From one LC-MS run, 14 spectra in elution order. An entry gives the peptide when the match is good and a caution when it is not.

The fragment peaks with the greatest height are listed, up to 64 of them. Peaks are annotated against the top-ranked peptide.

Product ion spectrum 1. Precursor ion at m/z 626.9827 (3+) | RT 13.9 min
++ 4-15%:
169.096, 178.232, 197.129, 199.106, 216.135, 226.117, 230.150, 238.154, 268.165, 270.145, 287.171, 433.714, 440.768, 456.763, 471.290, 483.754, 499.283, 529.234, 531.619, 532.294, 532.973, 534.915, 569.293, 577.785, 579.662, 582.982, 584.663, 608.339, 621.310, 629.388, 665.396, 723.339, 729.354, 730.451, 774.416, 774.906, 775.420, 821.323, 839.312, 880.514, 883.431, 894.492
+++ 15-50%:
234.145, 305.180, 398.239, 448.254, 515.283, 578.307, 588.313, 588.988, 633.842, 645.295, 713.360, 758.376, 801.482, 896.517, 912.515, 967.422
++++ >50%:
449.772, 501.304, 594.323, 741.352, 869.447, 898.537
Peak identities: no ion series assigned
Proposed peptide: none found

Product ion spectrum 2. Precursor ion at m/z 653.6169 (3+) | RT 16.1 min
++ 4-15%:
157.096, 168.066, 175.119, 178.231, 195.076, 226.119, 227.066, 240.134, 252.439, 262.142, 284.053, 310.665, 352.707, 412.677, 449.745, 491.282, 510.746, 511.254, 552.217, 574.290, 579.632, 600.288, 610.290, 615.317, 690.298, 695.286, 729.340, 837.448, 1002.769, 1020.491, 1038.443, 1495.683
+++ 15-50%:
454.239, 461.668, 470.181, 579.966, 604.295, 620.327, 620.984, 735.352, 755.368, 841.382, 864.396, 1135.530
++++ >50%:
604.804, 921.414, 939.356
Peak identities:
int. VG 157.096
b8-17(2+) 461.668
b8(2+) 470.181
y4 491.282
y9(2+) 510.746
b6 695.286
y6 735.352
b8-98 841.382
y7 864.396
y8 921.414
b8 939.356
y9 1020.491
Proposed peptide: S(ph)GRSLNEDVGEEDSEKK - about even or SGRS(ph)LNEDVGEEDSEKK - less likely
The fragments leave the site open.

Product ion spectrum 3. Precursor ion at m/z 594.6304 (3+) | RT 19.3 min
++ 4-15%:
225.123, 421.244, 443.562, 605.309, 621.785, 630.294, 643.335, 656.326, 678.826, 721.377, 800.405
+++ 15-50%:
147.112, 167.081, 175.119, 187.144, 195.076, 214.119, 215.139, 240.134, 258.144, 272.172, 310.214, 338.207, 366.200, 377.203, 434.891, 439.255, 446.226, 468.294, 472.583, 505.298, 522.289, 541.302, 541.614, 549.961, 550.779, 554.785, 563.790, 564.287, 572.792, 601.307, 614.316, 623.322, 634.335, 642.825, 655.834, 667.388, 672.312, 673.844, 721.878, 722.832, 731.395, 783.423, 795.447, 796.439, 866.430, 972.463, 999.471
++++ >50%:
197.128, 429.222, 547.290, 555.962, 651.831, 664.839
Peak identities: no ion series assigned
Proposed peptide: unassigned

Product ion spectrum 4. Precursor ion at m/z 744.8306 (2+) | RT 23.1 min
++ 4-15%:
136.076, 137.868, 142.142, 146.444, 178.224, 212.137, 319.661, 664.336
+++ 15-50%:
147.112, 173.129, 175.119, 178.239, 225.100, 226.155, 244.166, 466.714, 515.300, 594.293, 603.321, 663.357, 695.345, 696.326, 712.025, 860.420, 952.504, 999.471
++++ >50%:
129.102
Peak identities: no ion series assigned
Proposed peptide: unidentified

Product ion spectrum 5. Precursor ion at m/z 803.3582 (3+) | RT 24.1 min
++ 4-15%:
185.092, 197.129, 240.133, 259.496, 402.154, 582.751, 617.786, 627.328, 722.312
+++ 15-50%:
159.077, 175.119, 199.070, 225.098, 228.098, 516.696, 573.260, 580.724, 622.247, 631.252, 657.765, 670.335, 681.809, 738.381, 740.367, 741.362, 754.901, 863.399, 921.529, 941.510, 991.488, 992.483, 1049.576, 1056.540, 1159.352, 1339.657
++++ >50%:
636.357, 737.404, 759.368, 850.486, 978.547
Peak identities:
int. GT 159.077
y1 175.119
b2 225.098
b9-98(2+) 516.696
b11-98(2+) 580.724
b12-98(2+) 631.252
y5 636.357
y6 737.404
y7 850.486
y8 921.529
y9 978.547
y10 1049.576
Proposed peptide: SHS(ph)RQAS(ph)TDAGTAGALTPQHVR - less likely or SHS(ph)RQAST(ph)DAGTAGALTPQHVR - less likely or SHSRQAS(ph)T(ph)DAGTAGALTPQHVR - less likely
The fragments leave the site open.

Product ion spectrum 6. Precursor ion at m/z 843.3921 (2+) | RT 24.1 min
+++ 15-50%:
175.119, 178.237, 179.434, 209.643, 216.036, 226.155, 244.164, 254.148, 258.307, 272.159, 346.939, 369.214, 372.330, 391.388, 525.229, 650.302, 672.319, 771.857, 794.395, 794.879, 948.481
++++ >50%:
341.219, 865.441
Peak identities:
y2-18 226.155
y2 244.164
b3-18 254.148
b3 272.159
y3 341.219
y6 794.395
Proposed peptide: ALST(ph)WGPVPY(ph)LPPK - less likely or ALS(ph)TWGPVPY(ph)LPPK - less likely or ALS(ph)T(ph)WGPVPYLPPK - less likely
The fragments leave the site open.

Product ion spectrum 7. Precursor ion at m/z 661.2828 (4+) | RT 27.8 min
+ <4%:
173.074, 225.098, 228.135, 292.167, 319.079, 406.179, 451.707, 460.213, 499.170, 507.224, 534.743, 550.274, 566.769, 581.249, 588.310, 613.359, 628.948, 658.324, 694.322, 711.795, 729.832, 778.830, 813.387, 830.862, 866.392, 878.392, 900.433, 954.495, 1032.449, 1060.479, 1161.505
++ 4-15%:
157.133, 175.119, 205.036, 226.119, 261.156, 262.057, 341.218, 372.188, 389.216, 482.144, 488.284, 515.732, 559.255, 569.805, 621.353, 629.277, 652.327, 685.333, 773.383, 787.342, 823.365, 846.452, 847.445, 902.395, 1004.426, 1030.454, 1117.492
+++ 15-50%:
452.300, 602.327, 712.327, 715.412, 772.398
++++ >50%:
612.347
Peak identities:
a2 157.133
y2 261.156
b10-18(2+) 534.743
y11-98(2+) 566.769
b6 685.333
y13-98(2+) 729.832
y13(2+) 778.830
y14-98(2+) 787.342
b7 813.387
y16-98(2+) 866.392
b8 900.433
y10-98 1004.426
Proposed peptide: AIAHYEQSADYYKGEES(ph)NSSANK - less likely or AIAHYEQSADYYKGEESNS(ph)SANK - less likely or AIAHYEQSADYYKGEESNSS(ph)ANK - less likely
The fragments leave the site open.

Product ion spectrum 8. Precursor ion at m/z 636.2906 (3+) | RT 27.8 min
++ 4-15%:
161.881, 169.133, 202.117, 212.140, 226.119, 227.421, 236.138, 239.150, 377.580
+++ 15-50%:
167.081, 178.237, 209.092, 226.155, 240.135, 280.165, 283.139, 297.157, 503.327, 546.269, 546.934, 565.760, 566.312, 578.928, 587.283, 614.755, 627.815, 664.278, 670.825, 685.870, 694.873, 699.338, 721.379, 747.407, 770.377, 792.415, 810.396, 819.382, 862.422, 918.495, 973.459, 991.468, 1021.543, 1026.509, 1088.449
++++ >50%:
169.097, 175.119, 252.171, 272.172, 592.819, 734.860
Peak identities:
y1 175.119
int. AGP 226.119
int. APA 240.135
y2 272.172
int. PAAG 297.157
y11-98(2+) 565.760
y6-98 566.312
y17(3+) 578.928
y11(2+) 614.755
y6 664.278
b14(2+) 670.825
b16-98(2+) 685.870
y14-98(2+) 699.338
b16(2+) 734.860
y16-98(2+) 770.377
Proposed peptide: TAPAAGPLPGRSS(ph)PAGS(ph)PR - about even or TAPAAGPLPGRS(ph)S(ph)PAGSPR - less likely or TAPAAGPLPGRS(ph)SPAGS(ph)PR - less likely
The fragments leave the site open.

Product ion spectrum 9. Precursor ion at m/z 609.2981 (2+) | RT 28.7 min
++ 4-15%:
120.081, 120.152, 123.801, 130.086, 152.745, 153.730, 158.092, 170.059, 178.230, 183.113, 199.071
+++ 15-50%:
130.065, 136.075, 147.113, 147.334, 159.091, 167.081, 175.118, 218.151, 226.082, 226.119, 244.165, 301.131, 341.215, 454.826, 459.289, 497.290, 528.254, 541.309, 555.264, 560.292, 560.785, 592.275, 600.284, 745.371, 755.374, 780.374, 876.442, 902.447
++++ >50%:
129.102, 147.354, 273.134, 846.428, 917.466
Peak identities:
y1-18 129.102
y1-17 130.086
y1 147.113
immonium W 159.091
y2 218.151
a2 273.134
b2 301.131
y4 459.289
precursor-18(2+) 600.284
y8 846.428
y9 917.466
Proposed peptide: NWASGQDLQAK - more likely than not

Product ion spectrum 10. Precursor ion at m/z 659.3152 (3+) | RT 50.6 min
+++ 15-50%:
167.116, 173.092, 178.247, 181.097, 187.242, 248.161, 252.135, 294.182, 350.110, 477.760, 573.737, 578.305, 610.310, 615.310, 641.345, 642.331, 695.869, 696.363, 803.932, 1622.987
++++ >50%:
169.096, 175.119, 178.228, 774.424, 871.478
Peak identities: no ion series assigned
Proposed peptide: unknown

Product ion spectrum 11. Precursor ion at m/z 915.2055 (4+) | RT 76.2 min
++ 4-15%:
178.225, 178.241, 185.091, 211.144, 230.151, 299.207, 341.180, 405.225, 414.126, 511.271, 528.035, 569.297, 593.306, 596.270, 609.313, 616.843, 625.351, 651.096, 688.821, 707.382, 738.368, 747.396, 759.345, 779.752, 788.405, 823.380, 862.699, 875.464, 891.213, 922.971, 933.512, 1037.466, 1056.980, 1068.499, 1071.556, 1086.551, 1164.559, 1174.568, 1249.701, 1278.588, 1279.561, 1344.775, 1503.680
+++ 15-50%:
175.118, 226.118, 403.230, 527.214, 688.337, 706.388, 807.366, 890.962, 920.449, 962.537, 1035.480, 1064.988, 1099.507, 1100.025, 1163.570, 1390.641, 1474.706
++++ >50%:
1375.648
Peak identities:
y1 175.118
int. PS 185.091
b2 211.144
int. TK 230.151
int. PDK 341.180
y3 403.230
b4 405.225
int. PDKDL 569.297
b6 593.306
b12-17(2+) 616.843
b12(2+) 625.351
y12(2+) 688.337
b7 706.388
y7 807.366
y8 920.449
b18-98(2+) 922.971
b9 933.512
y9 1035.480
y20-98(2+) 1099.507
y10 1163.570
b12 1249.701
y11 1278.588
b13-18 1344.775
y12 1375.648
y13 1474.706
Proposed peptide: LPGHSTILNSTKLPSS(ph)DNLQVPDKDLGTMDVER - about even or LPGHSTILNSTKLPS(ph)SDNLQVPDKDLGTMDVER - about even
The fragments leave the site open.

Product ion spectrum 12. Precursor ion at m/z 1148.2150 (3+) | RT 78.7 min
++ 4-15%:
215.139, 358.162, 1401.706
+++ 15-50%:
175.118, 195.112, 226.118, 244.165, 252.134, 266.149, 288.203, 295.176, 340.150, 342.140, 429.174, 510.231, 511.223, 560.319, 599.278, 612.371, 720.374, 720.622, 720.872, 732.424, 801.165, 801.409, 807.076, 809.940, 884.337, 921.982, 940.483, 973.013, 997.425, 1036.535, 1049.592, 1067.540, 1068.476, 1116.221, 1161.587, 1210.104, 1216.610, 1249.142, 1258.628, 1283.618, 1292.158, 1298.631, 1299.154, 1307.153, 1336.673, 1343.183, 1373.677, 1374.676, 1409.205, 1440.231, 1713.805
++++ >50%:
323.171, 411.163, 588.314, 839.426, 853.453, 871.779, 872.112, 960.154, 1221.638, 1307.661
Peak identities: no ion series assigned
Proposed peptide: unassigned

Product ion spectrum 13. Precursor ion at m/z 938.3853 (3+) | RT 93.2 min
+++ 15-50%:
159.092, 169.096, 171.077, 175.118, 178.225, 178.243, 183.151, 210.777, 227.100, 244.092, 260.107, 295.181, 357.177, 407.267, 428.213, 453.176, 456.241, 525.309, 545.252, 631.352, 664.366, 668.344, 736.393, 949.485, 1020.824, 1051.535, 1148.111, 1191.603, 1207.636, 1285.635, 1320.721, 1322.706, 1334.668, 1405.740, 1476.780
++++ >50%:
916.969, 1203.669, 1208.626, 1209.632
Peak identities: no ion series assigned
Proposed peptide: none found

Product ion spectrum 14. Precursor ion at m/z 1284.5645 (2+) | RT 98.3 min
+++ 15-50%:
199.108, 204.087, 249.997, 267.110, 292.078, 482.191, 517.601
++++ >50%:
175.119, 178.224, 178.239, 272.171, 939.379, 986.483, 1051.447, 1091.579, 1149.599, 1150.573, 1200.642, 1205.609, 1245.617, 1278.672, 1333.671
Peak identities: no ion series assigned
Proposed peptide: no confident match

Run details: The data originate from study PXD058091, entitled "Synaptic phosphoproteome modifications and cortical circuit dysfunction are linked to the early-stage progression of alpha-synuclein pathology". The sample material stems from Mus musculus. The sample: strain: C57; material: sensorimotor cortex homogenate; treatment: alpha-synuclein preformed fibrils; time: 3 months post-injection; extract: phosphopeptide enrichment (PolyMAC). Digested with trypsin. The instrument was Orbitrap Fusion Lumos, and the fragmentation method was HCD.